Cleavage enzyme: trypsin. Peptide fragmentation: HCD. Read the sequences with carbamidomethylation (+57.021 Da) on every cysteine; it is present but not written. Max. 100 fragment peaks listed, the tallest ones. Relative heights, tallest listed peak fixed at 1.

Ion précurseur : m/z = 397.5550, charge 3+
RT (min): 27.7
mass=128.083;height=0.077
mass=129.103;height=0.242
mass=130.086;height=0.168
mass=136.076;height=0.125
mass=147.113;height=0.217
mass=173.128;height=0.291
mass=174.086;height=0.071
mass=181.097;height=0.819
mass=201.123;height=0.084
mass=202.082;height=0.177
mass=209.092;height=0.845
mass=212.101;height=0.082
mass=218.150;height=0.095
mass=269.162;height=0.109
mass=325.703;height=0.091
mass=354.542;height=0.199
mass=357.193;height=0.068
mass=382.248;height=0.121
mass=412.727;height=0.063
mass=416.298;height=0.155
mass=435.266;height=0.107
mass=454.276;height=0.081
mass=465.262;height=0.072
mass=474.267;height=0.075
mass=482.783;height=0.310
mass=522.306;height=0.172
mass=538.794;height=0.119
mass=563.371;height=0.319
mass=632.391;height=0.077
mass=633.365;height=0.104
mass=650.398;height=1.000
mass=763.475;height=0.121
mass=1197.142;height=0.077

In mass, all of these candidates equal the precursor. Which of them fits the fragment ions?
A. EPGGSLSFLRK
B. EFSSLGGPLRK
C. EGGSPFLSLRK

A fits best. Per candidate, the matched b and y ions number 9 for A, 2 for B and 4 for C.

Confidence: 0.99
Interpreted peaks: 147.11 y1 +K | 416.30 y3 +LR | 563.37 y4 +F | 650.40 y5 +S | 325.70 y5^2+ | 763.48 y6 +L | 382.25 y6^2+ | 454.28 y8^2+ +GS | 482.78 y9^2+ +G | 354.54 y10^3+ +P | 129.10 y1-H2O | 130.09 y1-NH3 | 632.39 y5-H2O | 633.37 y5-NH3 | 474.27 y9-NH3^2+ | 522.31 y10-H2O^2+ | 209.09 b2-H2O | 173.13 int. SL-CO | 201.12 int. SL | 202.08 int. GGS | 212.10 int. PGG